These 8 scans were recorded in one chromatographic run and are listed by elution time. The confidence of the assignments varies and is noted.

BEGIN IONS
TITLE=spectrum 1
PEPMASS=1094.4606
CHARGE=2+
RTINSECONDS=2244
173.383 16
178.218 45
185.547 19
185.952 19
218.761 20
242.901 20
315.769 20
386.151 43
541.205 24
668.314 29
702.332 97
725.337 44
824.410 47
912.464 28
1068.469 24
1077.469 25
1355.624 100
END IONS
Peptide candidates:
1. SEAC[Carbamidomethyl]PC[Carbamidomethyl]QPDSGSPLPAEEEK - tentative
Assignments:
| m/z | ion |
|---|---|
| 1355.624 | y13 |
| 702.332 | y6 |
| 386.151 | int. PC[Carbamidomethyl]Q |
| 912.464 | y8 |

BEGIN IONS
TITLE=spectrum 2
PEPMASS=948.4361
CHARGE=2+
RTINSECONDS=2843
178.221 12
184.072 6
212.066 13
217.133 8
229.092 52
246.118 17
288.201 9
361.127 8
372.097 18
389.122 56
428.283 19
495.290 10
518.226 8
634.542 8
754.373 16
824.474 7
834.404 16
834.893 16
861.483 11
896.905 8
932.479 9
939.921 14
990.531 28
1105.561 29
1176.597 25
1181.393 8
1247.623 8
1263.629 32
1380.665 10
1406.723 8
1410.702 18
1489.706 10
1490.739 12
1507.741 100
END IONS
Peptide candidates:
1. NNC[Carbamidomethyl]PFSADENYRPLAK - confident
Assignments:
| m/z | ion |
|---|---|
| 1507.741 | y13 |
| 389.122 | b3 |
| 229.092 | b2 |
| 1263.629 | y11 |
| 1105.561 | y9 |
| 990.531 | y8 |
| 1176.597 | y10 |
| 428.283 | y4 |
| 372.097 | b3-NH3 |
| 1410.702 | y12 |
| 834.404 | y14++ |
| 754.373 | y13++ |
| 939.921 | prec-NH3++ |
| 212.066 | b2-NH3 |
| 1490.739 | y13-NH3 |
| 861.483 | y7 |
| 518.226 | int. PFSAD |
| 361.127 | a3 |

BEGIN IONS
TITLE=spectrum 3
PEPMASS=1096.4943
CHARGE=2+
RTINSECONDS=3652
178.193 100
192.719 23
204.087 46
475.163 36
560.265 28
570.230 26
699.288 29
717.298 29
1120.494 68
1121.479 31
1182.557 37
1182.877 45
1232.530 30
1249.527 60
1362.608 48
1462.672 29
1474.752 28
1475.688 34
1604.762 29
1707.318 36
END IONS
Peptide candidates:
1. SEEEIEIIEGQEESNQSNK - fairly confident
Assignments:
| m/z | ion |
|---|---|
| 1120.494 | y10 |
| 1249.527 | y11 |
| 1362.608 | y12 |
| 475.163 | b4 |
| 1475.688 | y13 |
| 1604.762 | y14 |
| 717.298 | b6 |
| 699.288 | b6-H2O |
| 570.230 | b5-H2O |

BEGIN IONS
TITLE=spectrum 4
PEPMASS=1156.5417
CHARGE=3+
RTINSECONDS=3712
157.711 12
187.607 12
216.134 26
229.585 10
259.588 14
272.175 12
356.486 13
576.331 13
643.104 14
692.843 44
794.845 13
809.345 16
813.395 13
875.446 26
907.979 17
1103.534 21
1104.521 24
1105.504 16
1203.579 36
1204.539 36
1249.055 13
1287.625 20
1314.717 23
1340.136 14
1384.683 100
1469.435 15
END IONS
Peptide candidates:
1. LSSVSSHDSGFVSQDATYSKPPSPMPSDITSQK - tentative
Assignments:
| m/z | ion |
|---|---|
| 1384.683 | y13 |
| 692.843 | y13++ |
| 1203.579 | b12 |
| 875.446 | y8 |
| 216.134 | int. SK |
| 1103.534 | y10 |
| 1287.625 | y12 |
| 576.331 | y5 |

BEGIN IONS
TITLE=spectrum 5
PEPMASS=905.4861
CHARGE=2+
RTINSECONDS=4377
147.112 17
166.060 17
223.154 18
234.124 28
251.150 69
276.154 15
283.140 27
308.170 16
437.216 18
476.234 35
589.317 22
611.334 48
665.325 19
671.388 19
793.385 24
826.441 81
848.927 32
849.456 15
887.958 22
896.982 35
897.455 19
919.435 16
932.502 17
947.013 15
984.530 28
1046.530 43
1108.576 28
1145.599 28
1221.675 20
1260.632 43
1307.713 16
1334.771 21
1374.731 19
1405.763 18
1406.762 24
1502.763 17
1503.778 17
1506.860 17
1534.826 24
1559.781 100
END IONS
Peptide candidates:
1. RAAGEVLEPANLLAEEK - fairly confident
Assignments:
| m/z | ion |
|---|---|
| 826.441 | b8 |
| 611.334 | b12++ |
| 896.982 | prec-NH3++ |
| 476.234 | y4 |
| 1108.576 | b11 |
| 984.530 | y9 |
| 283.140 | int. PAN |
| 1534.826 | b15 |
| 1406.762 | b14 isotope |
| 589.317 | y5 |
| 1221.675 | b12 |
| 1405.763 | b14 |
| 147.112 | y1 |
| 1307.713 | y12-H2O |
| 276.154 | y2 |
Probably co-isolated: LHGELDVNFNPQLASR (2+), giving b2 251.150, b3 308.170, b4 437.216, b6 665.325, y9 1046.530, y10 1145.599, y11 1260.632, y13 1502.763, y14 1559.781

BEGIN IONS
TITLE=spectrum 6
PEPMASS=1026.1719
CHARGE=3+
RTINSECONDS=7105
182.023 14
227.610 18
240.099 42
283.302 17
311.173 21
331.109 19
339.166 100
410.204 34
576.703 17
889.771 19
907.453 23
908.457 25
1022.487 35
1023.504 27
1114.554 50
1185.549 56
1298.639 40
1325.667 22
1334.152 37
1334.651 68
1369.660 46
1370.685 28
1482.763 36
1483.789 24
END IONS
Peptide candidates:
1. [Gln->pyro-Glu]-QQVAPTDDETGKELVLALYDYQEKSPR - fairly confident
Assignments:
| m/z | ion |
|---|---|
| 339.166 | b3 |
| 1334.651 | y23++ isotope |
| 1185.549 | y9 |
| 1369.660 | y11 |
| 240.099 | b2 |
| 1298.639 | y10 |
| 1334.152 | y23++ |
| 1482.763 | y12 |
| 1022.487 | y8 |
| 410.204 | b4 |
| 908.457 | y7 isotope |
| 907.453 | y7 |
| 1325.667 | y23-NH3++ |
| 311.173 | a3 |

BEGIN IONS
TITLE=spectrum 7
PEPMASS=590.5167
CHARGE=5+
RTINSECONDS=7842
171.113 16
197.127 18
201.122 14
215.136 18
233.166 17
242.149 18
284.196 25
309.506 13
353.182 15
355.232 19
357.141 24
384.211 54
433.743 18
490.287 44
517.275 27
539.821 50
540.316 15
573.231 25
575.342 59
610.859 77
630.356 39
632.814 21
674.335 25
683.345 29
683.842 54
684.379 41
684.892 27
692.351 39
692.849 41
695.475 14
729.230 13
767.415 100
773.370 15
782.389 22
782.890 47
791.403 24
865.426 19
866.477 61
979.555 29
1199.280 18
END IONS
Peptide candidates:
1. ELQKPDSFHSLTPTFAAVLVHIDNLR - fairly confident
Assignments:
| m/z | ion |
|---|---|
| 767.415 | y6 |
| 610.859 | y11++ |
| 866.477 | y7 |
| 575.342 | y10++ |
| 683.842 | b12-NH3++ |
| 384.211 | y6++ |
| 539.821 | y9++ |
| 782.890 | b14-NH3++ |
| 490.287 | y8++ |
| 692.849 | b12++ isotope |
| 630.356 | y5 |
| 692.351 | b12++ |
| 979.555 | y8 |
| 683.345 | b12-H2O++ |
| 517.275 | y4 |
| 284.196 | int. AVL |
| 791.403 | b14++ |
| 782.389 | b14-H2O++ |
| 632.814 | b11-H2O++ |
| 355.232 | int. AAVL |
| 433.743 | y7++ |
| 215.136 | a2 |
| 242.149 | int. LQ |
| 171.113 | int. AV |
| 353.182 | b3-H2O |
| 201.122 | int. SL |

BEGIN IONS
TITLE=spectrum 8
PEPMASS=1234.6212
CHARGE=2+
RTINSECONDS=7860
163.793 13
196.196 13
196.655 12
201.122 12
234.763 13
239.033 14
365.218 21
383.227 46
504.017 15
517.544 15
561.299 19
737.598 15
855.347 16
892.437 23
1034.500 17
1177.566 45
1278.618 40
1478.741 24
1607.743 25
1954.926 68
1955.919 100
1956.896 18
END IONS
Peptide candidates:
1. LSISLPSYESLTGLDETTPTSTR - fairly confident
Assignments:
| m/z | ion |
|---|---|
| 1955.919 | y18 isotope |
| 1954.926 | y18 |
| 383.227 | b4-H2O |
| 1177.566 | y11 |
| 1278.618 | y12 |
| 1478.741 | y14 |
| 892.437 | y8 |
| 561.299 | y5 |
| 1034.500 | y19++ |
| 201.122 | b2 |

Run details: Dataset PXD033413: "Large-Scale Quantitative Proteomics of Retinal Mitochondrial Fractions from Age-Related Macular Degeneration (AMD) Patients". The biological source of the sample is Homo sapiens. Recorded for this sample: material: retinal pigment epithelium, organelle-enriched fraction; clinical group: no AMD (Minnesota Grading System stage 1). Protein digestion was performed with trypsin. Instrument used: Orbitrap Fusion Lumos.